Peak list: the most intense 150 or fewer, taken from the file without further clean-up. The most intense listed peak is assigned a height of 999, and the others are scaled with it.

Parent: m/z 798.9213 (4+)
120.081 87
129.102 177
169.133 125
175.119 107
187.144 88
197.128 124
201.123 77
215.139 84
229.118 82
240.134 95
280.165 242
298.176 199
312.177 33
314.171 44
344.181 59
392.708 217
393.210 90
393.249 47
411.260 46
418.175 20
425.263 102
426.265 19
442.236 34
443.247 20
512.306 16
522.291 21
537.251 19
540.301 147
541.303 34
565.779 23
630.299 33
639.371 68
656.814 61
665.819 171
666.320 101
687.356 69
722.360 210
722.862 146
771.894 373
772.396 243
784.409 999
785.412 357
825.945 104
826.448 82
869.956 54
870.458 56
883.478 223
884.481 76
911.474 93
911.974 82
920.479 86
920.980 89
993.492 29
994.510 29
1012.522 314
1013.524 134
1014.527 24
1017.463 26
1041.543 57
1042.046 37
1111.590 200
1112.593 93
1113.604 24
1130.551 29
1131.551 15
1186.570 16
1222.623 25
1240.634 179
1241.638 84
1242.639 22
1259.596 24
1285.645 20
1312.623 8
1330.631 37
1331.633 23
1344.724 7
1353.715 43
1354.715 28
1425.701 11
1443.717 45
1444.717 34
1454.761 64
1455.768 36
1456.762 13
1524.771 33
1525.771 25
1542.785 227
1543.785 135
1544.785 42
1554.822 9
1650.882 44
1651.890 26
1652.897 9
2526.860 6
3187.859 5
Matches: {"EKC(+57.02)EAAKEALEALVPVTIEVEVPFDLHR": "very high"}
Monoisotopic mass: 3191.6537 Da
Intensity explained: 95%
Backbone bonds with an ion: 18 of 27
Protein: Vigilin (HDLBP, Q00341)
Taxon: Homo sapiens
Precursor neutral mass: 3191.656 Da
Order not fixed by the main ion series: E1-C3, E4-A9, P15-V16, F24-D25
What each peak is: 120.081 [immonium F], 169.133 [internal VP-CO], 175.119 [y1], 187.144 [internal TI-CO], 197.128 [internal VP], 201.123 [internal VT], 215.139 [internal TI], 229.118 [internal EV], 240.134 [b2-H2O], 280.165 [internal PVT-H2O], 298.176 [internal PVT], 312.177 [y2], 314.171 [internal EAL], 344.181 [y5^2], 392.708 [y6^2], 393.210 [y6^2 iso1], 411.260 [internal PVTI], 418.175 [b3], 425.263 [y3], 426.265 [y3 iso1], 443.247 [internal VTIE], 540.301 [internal PVTIE], 541.303 [internal PVTIE iso1], 565.779 [b10^2], 630.299 [b11^2], 639.371 [internal PVTIEV], 656.814 [b12-H2O^2], 665.819 [b12^2], 666.320 [b12^2 iso1], 687.356 [y5], 722.360 [b13^2], 722.862 [b13^2 iso1], 771.894 [b14^2], 772.396 [b14^2 iso1], 784.409 [y6], 785.412 [y6 iso1], 825.945 [y14^2], 826.448 [y14^2 iso1], 869.956 [b16^2], 870.458 [b16^2 iso1], 883.478 [y7], 884.481 [y7 iso1], 911.474 [b17-H2O^2], 911.974 [b17-H2O^2 iso1], 920.479 [b17^2], 920.980 [b17^2 iso1], 994.510 [y8-H2O], 1012.522 [y8], 1013.524 [y8 iso1], 1014.527 [y8 iso2], 1017.463 [b9], 1041.543 [b19^2], 1042.046 [b19^2 iso1], 1111.590 [y9], 1112.593 [y9 iso1], 1113.604 [y9 iso2], 1130.551 [b10], 1131.551 [b10 iso1], 1222.623 [y10-H2O], 1240.634 [y10], 1241.638 [y10 iso1], 1242.639 [y10 iso2], 1259.596 [b11], 1312.623 [b12-H2O], 1330.631 [b12], 1331.633 [b12 iso1], 1353.715 [y11], 1354.715 [y11 iso1], 1425.701 [b13-H2O], 1443.717 [b13], 1444.717 [b13 iso1], 1454.761 [y12], 1455.768 [y12 iso1], 1456.762 [y12 iso2], 1524.771 [b14-H2O], 1525.771 [b14-H2O iso1], 1542.785 [b14], 1543.785 [b14 iso1], 1544.785 [b14 iso2], 1650.882 [y14], 1651.890 [y14 iso1], 1652.897 [y14 iso2]

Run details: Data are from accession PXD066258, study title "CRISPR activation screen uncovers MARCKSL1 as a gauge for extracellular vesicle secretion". Organism of origin: Homo sapiens. Proteolysis: trypsin. These are HCD spectra.